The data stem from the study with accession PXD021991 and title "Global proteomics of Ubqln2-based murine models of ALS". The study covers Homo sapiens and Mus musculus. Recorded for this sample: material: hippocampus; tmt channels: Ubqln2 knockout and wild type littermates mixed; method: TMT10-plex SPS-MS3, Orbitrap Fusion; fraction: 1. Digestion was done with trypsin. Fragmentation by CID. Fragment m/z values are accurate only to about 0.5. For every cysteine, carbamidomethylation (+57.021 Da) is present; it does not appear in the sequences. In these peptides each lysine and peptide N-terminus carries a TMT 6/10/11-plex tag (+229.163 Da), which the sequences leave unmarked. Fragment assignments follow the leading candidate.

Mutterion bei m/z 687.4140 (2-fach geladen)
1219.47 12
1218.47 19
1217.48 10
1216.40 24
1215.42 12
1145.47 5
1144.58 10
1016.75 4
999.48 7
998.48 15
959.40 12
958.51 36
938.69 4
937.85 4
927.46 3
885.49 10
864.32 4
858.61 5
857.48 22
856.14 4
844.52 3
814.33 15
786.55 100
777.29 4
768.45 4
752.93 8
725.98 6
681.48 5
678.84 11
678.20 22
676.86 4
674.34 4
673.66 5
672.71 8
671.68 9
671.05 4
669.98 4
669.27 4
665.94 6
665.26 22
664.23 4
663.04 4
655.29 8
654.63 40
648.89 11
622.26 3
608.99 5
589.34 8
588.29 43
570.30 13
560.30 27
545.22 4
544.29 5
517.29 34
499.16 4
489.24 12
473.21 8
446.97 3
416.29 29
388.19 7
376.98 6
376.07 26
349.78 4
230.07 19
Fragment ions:
376.07 y1 +K
786.55 y5
857.48 y6 +A
958.51 y7 +T
416.29 b1 +W
517.29 b2 +T
588.29 b3 +A
814.33 b5 +PE
885.49 b6 +A
998.48 b7 +L
768.45 y5-H2O
499.16 b2-H2O
570.30 b3-H2O
388.19 a1
489.24 a2 or y2
560.30 y3 or a3
678.20 parent-H2O²⁺
376.98 y1 M+1
589.34 b3 M+1
858.61 y6 M+1
959.40 y7 M+1
999.48 b7 M+1
Proposed peptide: WTAPEALK
Confidence in the match: secure
Other contenders: nothing close
Matched intensity: 57%
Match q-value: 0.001
Observed mass: 1372.813 Da